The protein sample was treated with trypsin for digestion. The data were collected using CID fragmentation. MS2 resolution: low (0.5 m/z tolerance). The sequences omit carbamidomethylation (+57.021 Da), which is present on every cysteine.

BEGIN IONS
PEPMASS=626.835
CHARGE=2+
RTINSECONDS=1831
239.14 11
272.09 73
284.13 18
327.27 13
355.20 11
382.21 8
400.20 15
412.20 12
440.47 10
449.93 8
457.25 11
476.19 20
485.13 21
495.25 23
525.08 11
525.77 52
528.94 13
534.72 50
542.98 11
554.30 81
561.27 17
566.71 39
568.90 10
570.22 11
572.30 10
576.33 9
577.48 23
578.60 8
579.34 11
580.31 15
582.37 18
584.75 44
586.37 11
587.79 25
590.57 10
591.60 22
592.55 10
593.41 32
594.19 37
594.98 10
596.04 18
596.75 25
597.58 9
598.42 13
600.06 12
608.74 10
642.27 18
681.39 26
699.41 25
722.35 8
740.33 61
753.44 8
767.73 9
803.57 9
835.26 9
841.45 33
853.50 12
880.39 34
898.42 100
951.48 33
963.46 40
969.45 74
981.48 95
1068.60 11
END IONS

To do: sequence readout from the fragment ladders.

Precursor at m/z 626.835 and 2+, hence neutral mass 1251.655 Da.

Starting from water plus a proton (19.018), the y series reads from the C-terminus:
y2 272.09: +253.07 = possibly P + R
y3 400.20: +128.11 = K/Q
y4 457.25: +57.05 = G
y5 554.30: +97.05 = P
y? 740.33: +186.03 = possibly W, or A + D, or E + G, or S + V
y? 841.45: +101.12 = T
y? 898.42: +56.97 = G
y? 969.45: +71.03 = A
y? 1068.60: +99.15 = V
From the last y ion to the intact peptide (MH+): 184.06 = possibly A + L/I, or P + S

b ladder from the N-terminus, baseline proton = 1.007:
b? 284.13: +283.12 = possibly P + W
b? 355.20: +71.07 = A
b? 412.20: +57.00 = G
b? 642.27: +230.07 = possibly D + D, or E + T, or M + V
b? 699.41: +57.14 = G
b? 853.50: +154.09 = possibly G + P
b? 981.48: +127.98 = K/Q
Last b ion to MH+ minus water: 253.17 = possibly P + R

Joining the ladders at b 642.27 and y 740.33: 128.93 = E

Combined: <184.06>VAGTEGPG(K/Q)<253.07>. These steps give only the mass of each gap.

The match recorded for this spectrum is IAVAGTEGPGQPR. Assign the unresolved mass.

The gap of 184.06 is IA, calculated 184.121.
The gap of 253.07 is PR, calculated 253.154.
The whole peptide comes to 1251.657 Da, against 1251.655 measured.

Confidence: near certain
Explained peaks:
y2	272.09
y3	400.20
y4	457.25
y5	554.30
y7	740.33
y8	841.45
y9	898.42
y9(2+)	449.93
y10	969.45
y11	1068.60
y11(2+)	534.72
b3	284.13
b4	355.20
b5	412.20
b7	642.27
b8	699.41
b10	853.50
b11	981.48
y3-H2O	382.21
y7-H2O	722.35
b6-H2O	495.25
b8-H2O	681.39
b11-H2O	963.46
a4	327.27